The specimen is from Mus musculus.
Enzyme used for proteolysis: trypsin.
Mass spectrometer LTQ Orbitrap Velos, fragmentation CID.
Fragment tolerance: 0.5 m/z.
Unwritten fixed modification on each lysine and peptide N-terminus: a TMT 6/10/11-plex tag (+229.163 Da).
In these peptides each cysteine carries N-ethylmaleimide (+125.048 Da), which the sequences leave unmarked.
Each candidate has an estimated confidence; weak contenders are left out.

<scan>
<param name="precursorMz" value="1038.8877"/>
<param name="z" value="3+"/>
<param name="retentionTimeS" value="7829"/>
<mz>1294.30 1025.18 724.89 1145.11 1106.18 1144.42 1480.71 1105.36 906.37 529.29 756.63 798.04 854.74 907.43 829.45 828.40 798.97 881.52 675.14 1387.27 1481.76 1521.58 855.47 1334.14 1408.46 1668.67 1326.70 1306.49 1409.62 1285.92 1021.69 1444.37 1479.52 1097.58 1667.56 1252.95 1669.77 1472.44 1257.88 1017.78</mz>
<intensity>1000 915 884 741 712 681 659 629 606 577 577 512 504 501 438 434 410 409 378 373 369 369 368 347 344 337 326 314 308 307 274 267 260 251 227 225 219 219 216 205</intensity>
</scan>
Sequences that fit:
- IADIADKYVFITGCDTGFGNLAAR (prob. 0.90)
Mods: only the fixed ones
Molecular formula: C135[13C]8H222N32[15N]2O41S
Error: +4.9 ppm
Organism: Mus musculus
Precursor neutral mass: 3113.641 Da
Fragment annotation:
mz,ion
1144.42,y18 2+
1105.36,b15 2+
906.37,y9
529.29,b3
798.04,b10 2+
854.74,b11 2+
828.40,b6
675.14,b8 2+
1306.49,y12
1285.92,b19 2+
1021.69,y10
1667.56,y15
1257.88,b18 2+